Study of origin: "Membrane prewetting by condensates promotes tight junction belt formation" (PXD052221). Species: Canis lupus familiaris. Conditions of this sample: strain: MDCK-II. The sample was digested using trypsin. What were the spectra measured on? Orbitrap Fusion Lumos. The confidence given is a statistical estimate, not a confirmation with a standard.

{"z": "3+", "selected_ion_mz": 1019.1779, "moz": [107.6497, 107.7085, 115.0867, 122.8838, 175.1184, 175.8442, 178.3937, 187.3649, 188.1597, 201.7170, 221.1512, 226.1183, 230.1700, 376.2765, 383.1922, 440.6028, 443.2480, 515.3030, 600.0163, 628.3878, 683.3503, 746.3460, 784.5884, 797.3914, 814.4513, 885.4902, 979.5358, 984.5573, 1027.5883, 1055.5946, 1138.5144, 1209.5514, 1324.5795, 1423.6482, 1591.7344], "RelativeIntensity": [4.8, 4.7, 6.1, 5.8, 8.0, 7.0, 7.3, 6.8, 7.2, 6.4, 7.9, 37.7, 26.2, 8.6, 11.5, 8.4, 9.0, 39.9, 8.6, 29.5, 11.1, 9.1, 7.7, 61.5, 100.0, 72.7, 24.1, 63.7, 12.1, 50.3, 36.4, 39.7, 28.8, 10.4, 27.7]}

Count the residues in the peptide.
29 amino acid residues.

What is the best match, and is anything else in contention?
(tmt)-GLDLADAVAPSPQPAVDAPEDGGPGPQER [99%]

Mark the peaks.
175.1184 y1+, 683.3503 y6+, 797.3914 y8+, 1138.5144 y11+, 1209.5514 y12+, 1324.5795 y13+, 1423.6482 y14+, 1591.7344 y16+, 515.3030 b3+, 628.3878 b4+, 814.4513 b6+, 885.4902 b7+, 984.5573 b8+, 1055.5946 b9+, 226.1183 PQ internal, 383.1922 PAVD internal, 230.1700 cleaved tag

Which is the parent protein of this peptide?
Inverted formin 2 (A0A8C0MC85), residues 1079 to 1107.

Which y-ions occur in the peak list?
y1, y6, y8, y11, y12, y13, y14 and y16.